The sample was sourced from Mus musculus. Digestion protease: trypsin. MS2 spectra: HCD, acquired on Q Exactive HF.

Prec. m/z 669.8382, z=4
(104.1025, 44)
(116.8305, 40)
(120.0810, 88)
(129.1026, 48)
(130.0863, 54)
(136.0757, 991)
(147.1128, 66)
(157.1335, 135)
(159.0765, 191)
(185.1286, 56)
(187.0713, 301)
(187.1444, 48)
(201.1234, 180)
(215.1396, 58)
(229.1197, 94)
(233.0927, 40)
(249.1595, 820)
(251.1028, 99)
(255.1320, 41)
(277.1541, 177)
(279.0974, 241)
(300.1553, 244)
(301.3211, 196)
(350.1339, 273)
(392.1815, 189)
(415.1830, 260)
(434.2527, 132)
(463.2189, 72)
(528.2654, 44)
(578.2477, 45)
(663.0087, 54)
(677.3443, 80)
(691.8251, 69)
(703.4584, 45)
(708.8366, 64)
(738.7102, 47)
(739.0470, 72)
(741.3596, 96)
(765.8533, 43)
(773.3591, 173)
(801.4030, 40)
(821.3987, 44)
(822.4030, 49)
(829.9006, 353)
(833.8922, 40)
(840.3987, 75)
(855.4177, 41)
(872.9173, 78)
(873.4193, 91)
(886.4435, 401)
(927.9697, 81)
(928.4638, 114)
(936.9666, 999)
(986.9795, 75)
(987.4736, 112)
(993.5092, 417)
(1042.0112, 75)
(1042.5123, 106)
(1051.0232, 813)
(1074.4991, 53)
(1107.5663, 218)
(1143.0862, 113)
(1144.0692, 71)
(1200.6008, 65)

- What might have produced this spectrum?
  IYDALDITLIERGESFYQDRMK [99%]

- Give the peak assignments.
  y1 +K	147.1128
y3 +RM	434.2527
y5 +QD	677.3443
y6 +Y	840.3987
y7 +F	987.4736
y8 +S	1074.4991
y11 2+ +RGE	708.8366
y12 2+ +E	773.3591
y13 2+ +I	829.9006
y14 2+ +L	886.4435
y15 2+ +T	936.9666
y16 2+ +I	993.5092
y17 2+ +D	1051.0232
y18 2+ +L	1107.5663
y18 3+	738.7102
y19 2+ +A	1143.0862
y20 2+ +D	1200.6008
b2 +IY	277.1541
b3 +D	392.1815
b4 +A	463.2189
y1-H2O	129.1026
y1-NH3	130.0863
y15-H2O 2+	927.9697
y15-NH3 2+	928.4638
y17-H2O 2+	1042.0112
y17-NH3 2+	1042.5123
a2	249.1595
AL-CO internal	157.1335
DA-CO internal	159.0765
AL internal	185.1286
DA internal	187.0713
IT-CO internal	187.1444
LD-CO internal	201.1234
IT internal	215.1396
LD internal	229.1197
YD-CO internal	251.1028
YD internal	279.0974
DAL internal	300.1553
YDA internal	350.1339
DALD internal	415.1830
imm F	120.0810
imm Y	136.0757
y18 3+ 13C	739.0470

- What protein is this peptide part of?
  Arginine--tRNA ligase, cytoplasmic (Rars1, Q9D0I9), residues 322 to 343.